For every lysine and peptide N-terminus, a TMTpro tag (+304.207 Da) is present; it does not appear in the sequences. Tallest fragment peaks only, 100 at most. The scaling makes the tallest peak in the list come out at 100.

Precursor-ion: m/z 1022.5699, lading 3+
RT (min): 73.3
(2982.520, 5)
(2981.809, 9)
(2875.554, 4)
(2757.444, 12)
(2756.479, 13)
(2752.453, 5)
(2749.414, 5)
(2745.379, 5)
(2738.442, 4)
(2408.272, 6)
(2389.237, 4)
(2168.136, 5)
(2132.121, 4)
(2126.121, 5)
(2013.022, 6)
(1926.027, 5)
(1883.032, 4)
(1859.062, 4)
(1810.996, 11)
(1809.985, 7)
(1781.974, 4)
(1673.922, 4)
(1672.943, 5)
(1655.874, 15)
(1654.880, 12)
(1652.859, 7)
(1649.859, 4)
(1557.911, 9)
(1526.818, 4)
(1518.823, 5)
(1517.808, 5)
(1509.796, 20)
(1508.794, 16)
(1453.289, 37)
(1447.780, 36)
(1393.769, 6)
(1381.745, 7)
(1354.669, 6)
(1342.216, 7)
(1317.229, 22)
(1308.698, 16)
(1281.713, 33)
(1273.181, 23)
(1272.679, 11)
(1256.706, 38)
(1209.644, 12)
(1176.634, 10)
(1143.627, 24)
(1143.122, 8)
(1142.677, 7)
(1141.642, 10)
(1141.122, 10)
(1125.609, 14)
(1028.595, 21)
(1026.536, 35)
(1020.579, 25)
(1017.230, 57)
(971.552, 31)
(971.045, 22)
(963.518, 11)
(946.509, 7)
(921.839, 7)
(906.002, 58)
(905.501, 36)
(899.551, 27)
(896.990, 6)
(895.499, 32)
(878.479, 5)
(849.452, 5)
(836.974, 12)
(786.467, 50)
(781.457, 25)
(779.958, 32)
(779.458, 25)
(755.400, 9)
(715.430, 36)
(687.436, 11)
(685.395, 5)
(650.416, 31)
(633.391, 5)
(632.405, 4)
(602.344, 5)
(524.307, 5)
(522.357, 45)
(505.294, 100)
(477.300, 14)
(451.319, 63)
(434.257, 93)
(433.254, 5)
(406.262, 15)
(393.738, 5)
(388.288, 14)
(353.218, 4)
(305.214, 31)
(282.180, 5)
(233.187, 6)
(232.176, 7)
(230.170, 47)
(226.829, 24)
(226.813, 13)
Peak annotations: {"y1": 451.319, "y2": 522.357, "y3": 650.416, "y4": 781.457, "y5": 895.499, "y6": 1026.536, "y7": 1125.609, "y8": 1557.911, "y8²⁺": 779.458, "y9": 1672.943, "y9²⁺": 836.974, "y10": 1809.985, "y10²⁺": 905.501, "b1": 434.257, "b2": 505.294, "b3": 602.344, "b4": 715.430, "b5": 786.467, "b6": 899.551, "b7": 1028.595, "b9": 1256.706, "b10": 1393.769, "b11": 1508.794, "b12²⁺": 971.045, "b13²⁺": 1020.579, "b15²⁺": 1143.122, "b17²⁺": 1272.679, "y3-H2O": 632.405, "y3-NH3": 633.391, "y5-NH3": 878.479, "y10-NH3²⁺": 896.990, "a1": 406.262, "a2": 477.300, "a4": 687.436, "internal-APL": 282.180, "internal-APLA": 353.218, "internal-PLAIE": 524.307, "internal-HDK": 685.395, "intact tag": 305.214, "y8²⁺ M+1": 779.958, "y10²⁺ M+1": 906.002, "b12²⁺ M+1": 971.552, "b17²⁺ M+1": 1273.181, "b11 M+1": 1509.796, "y10 M+1": 1810.996}
Best hit: EAPLAIELDHDKVMNMQAK
Est. probability: 98%
Modified residues: only the fixed ones
Chemical formula: C116[13C]21H228N28[15N]6O39S2
Calculated mass: 3064.6871 Da
Precursor error: +0.3 ppm
Explained intensity: 64%
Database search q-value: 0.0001
Neutral mass: 3064.688 Da
Residues the ladder does not order: L8-D9

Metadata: Proteolysis was carried out with trypsin. The experiment used Orbitrap Fusion Lumos as its mass spectrometer.